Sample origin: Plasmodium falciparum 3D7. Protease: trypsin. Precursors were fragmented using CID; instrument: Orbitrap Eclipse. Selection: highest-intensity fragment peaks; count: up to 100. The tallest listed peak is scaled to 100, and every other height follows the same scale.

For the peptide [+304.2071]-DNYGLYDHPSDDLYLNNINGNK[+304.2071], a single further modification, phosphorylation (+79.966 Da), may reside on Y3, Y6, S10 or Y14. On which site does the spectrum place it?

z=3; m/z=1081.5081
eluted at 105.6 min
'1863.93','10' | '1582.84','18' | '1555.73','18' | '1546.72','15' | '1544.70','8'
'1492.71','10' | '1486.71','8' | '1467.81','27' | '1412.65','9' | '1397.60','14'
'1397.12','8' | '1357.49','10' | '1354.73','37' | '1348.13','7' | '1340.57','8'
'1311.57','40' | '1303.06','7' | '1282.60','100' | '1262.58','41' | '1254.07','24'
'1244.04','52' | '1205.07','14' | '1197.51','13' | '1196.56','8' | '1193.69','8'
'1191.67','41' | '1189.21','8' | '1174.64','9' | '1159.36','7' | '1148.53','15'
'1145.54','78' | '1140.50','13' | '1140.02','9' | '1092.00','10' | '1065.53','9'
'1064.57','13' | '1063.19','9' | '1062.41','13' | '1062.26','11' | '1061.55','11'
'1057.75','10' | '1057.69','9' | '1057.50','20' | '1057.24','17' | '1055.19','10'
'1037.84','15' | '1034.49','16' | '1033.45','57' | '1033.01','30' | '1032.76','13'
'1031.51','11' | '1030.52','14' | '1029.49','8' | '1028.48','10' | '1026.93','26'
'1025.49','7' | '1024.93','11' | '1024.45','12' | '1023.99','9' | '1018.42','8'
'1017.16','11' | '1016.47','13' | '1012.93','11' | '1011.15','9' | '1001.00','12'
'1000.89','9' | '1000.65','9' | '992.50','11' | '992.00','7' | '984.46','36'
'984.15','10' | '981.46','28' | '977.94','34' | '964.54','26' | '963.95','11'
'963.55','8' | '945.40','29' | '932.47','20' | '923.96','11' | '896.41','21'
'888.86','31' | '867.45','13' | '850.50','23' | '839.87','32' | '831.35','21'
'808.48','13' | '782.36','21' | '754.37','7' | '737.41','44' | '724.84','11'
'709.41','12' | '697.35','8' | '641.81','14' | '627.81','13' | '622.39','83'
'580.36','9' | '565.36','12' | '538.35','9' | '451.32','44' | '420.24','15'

The site is S10: [+304.2071]-DNYGLYDHPS[+79.9663]DDLYLNNINGNK[+304.2071]. Judged by b6 at 1030.52, b7 at 1145.54 and b8 at 1282.60, the fit is to S10 and not to Y6. The assignment to S10 agrees with b11++ at 831.35, b12++ at 888.86 and b13++ at 945.40, while the assignment to Y14 does not. Putting the modification on S10 matches b6 at 1030.52, b7 at 1145.54 and b8 at 1282.60; putting it on Y3 does not.

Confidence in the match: 99%
Assignments: 420.24 b1 | 451.32 y1 | 565.36 y2 | 622.39 y3 | 641.81 b8++ | 697.35 b3 | 724.84 b10-H3PO4++ | 754.37 b4 | 782.36 b11-H3PO4++ | 831.35 b11++ | 839.87 b12-H3PO4++ | 867.45 b5 | 888.86 b12++ | 896.41 b13-H3PO4++ | 945.40 b13++ | 963.55 y6 | 977.94 b14-H3PO4++ | 1018.42 b14-NH3++ | 1026.93 b14++ | 1030.52 b6 | 1034.49 b15-H3PO4++ | 1140.50 b16++ | 1145.54 b7 | 1148.53 b17-H3PO4++ | 1197.51 b17++ | 1205.07 b18-H3PO4++ | 1254.07 b18++ | 1282.60 b8